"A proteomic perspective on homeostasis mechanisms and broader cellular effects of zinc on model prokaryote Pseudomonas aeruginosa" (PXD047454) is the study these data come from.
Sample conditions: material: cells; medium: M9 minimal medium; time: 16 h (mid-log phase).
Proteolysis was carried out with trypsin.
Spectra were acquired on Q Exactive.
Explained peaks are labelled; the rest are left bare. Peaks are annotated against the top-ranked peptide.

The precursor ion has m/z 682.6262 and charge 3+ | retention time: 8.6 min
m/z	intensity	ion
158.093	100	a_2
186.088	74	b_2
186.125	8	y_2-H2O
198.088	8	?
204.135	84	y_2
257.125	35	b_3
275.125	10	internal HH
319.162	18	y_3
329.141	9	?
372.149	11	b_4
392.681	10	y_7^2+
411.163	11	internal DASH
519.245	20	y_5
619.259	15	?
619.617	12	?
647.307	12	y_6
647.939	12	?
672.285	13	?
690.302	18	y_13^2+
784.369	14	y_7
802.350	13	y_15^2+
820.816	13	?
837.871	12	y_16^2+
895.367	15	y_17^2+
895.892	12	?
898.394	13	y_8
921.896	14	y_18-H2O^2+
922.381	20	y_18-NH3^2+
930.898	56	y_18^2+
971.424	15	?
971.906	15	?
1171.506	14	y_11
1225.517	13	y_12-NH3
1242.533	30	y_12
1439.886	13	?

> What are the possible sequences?
NAADASHHASDANHQAEDGK, firm, 99%

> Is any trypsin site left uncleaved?
The peptide contains none.